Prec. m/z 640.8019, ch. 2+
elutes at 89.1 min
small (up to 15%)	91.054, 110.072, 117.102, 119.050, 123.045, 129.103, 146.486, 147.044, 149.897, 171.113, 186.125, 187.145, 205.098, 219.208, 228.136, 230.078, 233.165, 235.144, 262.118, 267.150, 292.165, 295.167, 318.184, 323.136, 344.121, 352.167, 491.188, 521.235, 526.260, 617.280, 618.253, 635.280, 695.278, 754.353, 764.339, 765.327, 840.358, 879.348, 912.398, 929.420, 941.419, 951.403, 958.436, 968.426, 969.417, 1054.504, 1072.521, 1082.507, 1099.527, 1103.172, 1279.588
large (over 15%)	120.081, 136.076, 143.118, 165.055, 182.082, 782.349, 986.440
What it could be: {"KYNDNFFGLY": "very strong"}
Molecular formula: C62H81N13O17
Mass error: +1.5 ppm
Share of listed intensity explained: 76%
Backbone bonds with an ion: 7 of 9
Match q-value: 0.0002
Protein match: Putative E3 ubiquitin-protein ligase UBR7 (UBR7, Q8N806)
Residues: 125-134
Stretches of unproven order: K1-Y2, N3-D4
Annotated peaks:
- 182.082: y1
- 136.076: immonium Y
- 120.081: immonium F
- 986.440: b8
- 782.349: b6
- 143.118: internal GL-CO
- 969.417: b8-NH3
- 295.167: y2
- 171.113: internal GL
- 1099.527: b9
- 765.327: b6-NH3
- 635.280: b5
- 618.253: b5-NH3
- 521.235: b4
- 929.420: b7
- 968.426: b8-H2O
- 230.078: internal ND
- 205.098: internal FG
- 1082.507: b9-NH3
- 912.398: b7-NH3
- 491.188: internal NDNF
- 344.121: internal NDN
- 764.339: b6-H2O
- 754.353: a6
- 352.167: internal FFG
- 318.184: internal FGL
- 262.118: internal NF
- 292.165: b2

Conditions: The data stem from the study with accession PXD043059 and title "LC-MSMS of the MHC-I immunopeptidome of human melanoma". Species of origin: Homo sapiens. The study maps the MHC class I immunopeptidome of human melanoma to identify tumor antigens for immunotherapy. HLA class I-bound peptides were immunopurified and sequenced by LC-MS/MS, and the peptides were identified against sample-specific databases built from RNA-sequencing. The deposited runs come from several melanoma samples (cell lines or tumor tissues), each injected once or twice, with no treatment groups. Was there a digestion step? No, the peptides were measured without protease treatment. Instrument of acquisition: orbitrap.